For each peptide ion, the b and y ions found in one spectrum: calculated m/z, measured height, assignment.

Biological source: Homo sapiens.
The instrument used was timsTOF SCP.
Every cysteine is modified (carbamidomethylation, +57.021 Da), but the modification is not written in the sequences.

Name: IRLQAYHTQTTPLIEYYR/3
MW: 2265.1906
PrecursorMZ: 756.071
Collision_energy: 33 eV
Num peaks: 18
477.258 73 y7++
492.275 78 b8++
501.246 37 y3
511.335 64 b4
556.304 100 b9++
582.372 25 b5
606.828 78 b10++
630.288 60 y4
657.352 68 b11++
743.372 62 y5
745.436 41 b6
761.388 89 y12++
882.494 61 b7
883.483 76 b15++
953.509 41 y7
1054.557 59 y8
1155.604 35 y9
1384.711 30 y11

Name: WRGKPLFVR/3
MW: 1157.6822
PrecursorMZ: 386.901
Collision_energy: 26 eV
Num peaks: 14
274.187 33 y2
313.182 45 b5++
316.200 50 y5++
343.188 35 b2
400.209 43 b3
421.256 84 y3
486.809 53 y8++
528.304 100 b4
534.340 71 y4
625.357 25 b5
631.393 67 y5
738.441 21 b6
759.488 31 y6
885.509 29 b7

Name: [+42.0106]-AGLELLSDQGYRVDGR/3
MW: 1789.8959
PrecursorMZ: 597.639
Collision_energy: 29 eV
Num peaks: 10
284.160 52 b3
413.203 40 b4
475.744 77 y8++
526.287 100 b5
533.257 42 y9++
576.773 71 y10++
633.315 84 y11++
689.857 52 y12++
754.379 43 y13++
810.921 42 y14++

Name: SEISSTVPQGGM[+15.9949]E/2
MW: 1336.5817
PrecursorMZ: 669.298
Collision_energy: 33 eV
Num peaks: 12
330.166 17 b3
409.139 21 y4
417.198 20 b4
504.230 25 b5
537.197 24 y5
605.278 24 b6
634.250 100 y6
704.346 18 b7
733.319 16 y7
834.366 17 y8
921.398 2 y9
1008.430 7 y10

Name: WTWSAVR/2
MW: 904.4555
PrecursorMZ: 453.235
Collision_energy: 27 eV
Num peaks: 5
288.134 100 b2
345.224 7 y3
432.257 61 y4
618.336 68 y5
719.383 50 y6

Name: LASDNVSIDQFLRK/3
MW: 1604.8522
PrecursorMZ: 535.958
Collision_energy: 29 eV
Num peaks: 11
403.730 65 y6++
563.366 43 y4
610.343 100 y10++
691.425 29 y5
711.373 80 y12++
730.381 80 b13++
746.891 40 y13++
800.415 47 b8
806.452 62 y6
919.536 89 y7
1006.568 60 y8

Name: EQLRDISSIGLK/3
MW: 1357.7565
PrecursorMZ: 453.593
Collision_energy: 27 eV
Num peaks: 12
260.197 53 y2
317.218 62 y3
430.302 36 y4
494.793 58 y9++
517.334 87 y5
551.335 58 y10++
604.366 100 y6
606.833 30 b11++
615.364 40 y11++
642.321 23 b5
755.405 28 b6
832.477 35 y8

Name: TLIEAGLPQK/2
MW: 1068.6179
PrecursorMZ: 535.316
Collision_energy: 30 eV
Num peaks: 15
215.139 17 b2
275.171 12 y2
328.223 17 b3
372.224 74 y3
457.266 21 b4
485.308 41 y4
528.303 13 b5
542.330 56 y5
585.324 15 b6
613.367 93 y6
698.408 13 b7
742.409 100 y7
795.461 10 b8
855.493 95 y8
968.578 19 y9